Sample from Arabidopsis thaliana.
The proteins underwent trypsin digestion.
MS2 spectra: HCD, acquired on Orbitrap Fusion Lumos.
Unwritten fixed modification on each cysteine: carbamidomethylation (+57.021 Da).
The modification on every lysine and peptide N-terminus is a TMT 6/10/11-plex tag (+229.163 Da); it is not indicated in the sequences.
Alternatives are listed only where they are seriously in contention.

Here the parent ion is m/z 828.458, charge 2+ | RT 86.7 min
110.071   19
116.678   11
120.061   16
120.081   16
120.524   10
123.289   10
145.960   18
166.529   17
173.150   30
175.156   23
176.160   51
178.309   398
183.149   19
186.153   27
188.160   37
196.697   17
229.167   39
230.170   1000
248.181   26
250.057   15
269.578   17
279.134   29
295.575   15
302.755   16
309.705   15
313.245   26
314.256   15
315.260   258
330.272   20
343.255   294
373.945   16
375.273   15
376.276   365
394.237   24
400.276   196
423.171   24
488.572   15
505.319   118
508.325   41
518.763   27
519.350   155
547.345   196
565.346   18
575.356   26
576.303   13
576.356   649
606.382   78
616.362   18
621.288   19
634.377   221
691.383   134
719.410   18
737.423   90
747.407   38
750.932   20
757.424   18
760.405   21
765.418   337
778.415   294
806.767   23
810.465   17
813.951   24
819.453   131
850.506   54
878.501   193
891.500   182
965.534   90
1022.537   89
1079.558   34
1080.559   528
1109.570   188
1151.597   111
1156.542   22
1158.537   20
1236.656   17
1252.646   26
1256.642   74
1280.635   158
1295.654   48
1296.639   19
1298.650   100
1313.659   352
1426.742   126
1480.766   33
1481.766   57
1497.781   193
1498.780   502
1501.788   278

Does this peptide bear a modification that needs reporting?
No reportable modification.

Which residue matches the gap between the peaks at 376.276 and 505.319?
The residue matching the gap of 129.043 is glutamate (E), residue mass 129.043.

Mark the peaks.
- y_1 +K, 376.276
- y_2 +E, 505.319
- y_3 +A, 576.356
- y_4 +D, 691.383
- y_5 +S, 778.415
- y_6 +I, 891.500
- y_7 +M, 1022.537
- y_8 +S, 1109.570
- y_9 +F, 1256.642
- y_10 +G, 1313.659
- b_1 +I, 343.255
- b_2 +G, 400.276
- b_3 +F, 547.345
- b_4 +S, 634.377
- b_5 +M, 765.418
- b_6 +I, 878.501
- b_7 +S, 965.534
- b_8 +D, 1080.559
- b_9 +A, 1151.597
- b_10 +E, 1280.635
- y_5-H2O, 760.405
- y_10-H2O, 1295.654
- y_10-NH3, 1296.639
- b_4-H2O, 616.362
- b_5-H2O, 747.407
- a_1, 315.260
- a_3, 519.350
- a_4, 606.382
- a_5, 737.423
- a_6, 850.506
- a_10, 1252.646
- precursor-H2O²⁺, 819.453
- int. GFSM, 423.171
- immonium F, 120.081
- whole tag, 230.170

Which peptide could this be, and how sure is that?
1. IGFSMISDAEK (0.99)

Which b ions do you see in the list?
b1, b2, b3, b4, b5, b6, b7, b8, b9 and b10.

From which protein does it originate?
Cysteine synthase 1 (OASA1, P47998), residues 49 to 59 (not unique: other genes encoding it, 3).

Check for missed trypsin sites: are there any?
Zero.